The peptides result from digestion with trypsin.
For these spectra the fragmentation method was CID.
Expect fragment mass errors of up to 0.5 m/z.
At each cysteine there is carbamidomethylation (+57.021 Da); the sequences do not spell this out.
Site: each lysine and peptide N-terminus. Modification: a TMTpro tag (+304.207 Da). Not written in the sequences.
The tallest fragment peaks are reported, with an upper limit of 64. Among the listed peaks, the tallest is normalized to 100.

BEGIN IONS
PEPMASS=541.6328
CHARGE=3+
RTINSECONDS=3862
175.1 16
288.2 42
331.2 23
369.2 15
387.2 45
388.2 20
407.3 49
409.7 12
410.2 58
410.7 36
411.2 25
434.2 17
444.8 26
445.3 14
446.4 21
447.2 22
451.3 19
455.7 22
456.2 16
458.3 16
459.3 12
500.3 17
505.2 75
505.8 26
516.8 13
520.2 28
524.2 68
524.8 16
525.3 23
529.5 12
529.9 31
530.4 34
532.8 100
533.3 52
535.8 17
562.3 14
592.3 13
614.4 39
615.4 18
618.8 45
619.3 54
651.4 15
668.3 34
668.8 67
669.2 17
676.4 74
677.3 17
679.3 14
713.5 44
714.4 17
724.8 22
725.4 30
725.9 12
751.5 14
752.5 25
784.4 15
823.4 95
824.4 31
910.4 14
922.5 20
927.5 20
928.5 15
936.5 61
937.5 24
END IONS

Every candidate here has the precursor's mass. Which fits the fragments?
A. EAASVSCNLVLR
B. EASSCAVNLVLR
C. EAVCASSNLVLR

Candidate B.

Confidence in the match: high, 99%
Assigned peaks: 175.1 -> y1; 288.2 -> y2; 387.2 -> y3; 434.2 -> b1; 455.7 -> b6^2+; 500.3 -> y4; 505.2 -> b2 or b7^2+; 535.8 -> p-H2O^3+; 562.3 -> b8^2+; 592.3 -> b3; 614.4 -> y5; 615.4 -> y5 M+1; 619.3 -> b9^2+; 651.4 -> a4; 668.8 -> b10^2+; 679.3 -> b4; 713.5 -> y6; 714.4 -> y6 M+1; 725.4 -> b11^2+; 784.4 -> y7; 910.4 -> b6; 927.5 -> y8-NH3; 928.5 -> y8-NH3 M+1